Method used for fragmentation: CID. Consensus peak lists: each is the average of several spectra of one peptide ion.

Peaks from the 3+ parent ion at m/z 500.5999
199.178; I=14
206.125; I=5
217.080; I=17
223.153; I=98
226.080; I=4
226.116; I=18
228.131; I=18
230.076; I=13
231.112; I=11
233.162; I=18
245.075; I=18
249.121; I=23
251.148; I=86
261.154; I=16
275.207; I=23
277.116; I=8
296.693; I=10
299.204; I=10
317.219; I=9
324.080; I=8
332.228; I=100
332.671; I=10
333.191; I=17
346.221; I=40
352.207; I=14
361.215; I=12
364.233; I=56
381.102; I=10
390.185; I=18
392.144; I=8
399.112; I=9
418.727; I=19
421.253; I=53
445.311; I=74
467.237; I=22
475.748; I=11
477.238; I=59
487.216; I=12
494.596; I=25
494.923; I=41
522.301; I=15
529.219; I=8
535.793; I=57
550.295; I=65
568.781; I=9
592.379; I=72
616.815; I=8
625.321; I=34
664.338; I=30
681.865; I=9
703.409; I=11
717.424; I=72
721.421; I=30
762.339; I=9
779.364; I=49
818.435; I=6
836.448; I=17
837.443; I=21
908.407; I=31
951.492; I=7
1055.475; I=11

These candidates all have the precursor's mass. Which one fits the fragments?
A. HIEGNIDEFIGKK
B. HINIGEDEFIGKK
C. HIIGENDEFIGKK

Candidate C: HIIGENDEFIGKK. How many b and y ions does each candidate match? 19 for A, 19 for B and 23 for C.

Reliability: near certain, 99%
Explained peaks: int(DE-CO) at 217.08 | int(ND) at 230.08 | int(FI-CO) at 233.16 | int(DE) at 245.08 | int(EF-CO) at 249.12 | b2+ at 251.15 | int(FI) at 261.15 | y2+ at 275.21 | int(EF) at 277.12 | y5++ at 296.69 | int(IGK) at 299.20 | y3+ at 332.23 | b6++ at 332.67 | b3-H2O+ at 346.22 | y6-H2O++ at 352.21 | y6++ at 361.22 | b3+ at 364.23 | b7++ at 390.19 | int(DEF) at 392.14 | y7++ at 418.73 | b4+ at 421.25 | y4+ at 445.31 | y8-NH3++ at 467.24 | y8++ at 475.75 | prec-H2O+++ at 494.60 | prec-NH3+++ at 494.92 | a5+ at 522.30 | b5+ at 550.30 | y10++ at 568.78 | y5+ at 592.38 | y11-NH3++ at 616.82 | y11++ at 625.32 | b6+ at 664.34 | y12++ at 681.87 | y6-H2O+ at 703.41 | y6+ at 721.42 | b7-NH3+ at 762.34 | b7+ at 779.36 | y7-H2O+ at 818.44 | y7+ at 836.45 | b8+ at 908.41 | b9+ at 1055.48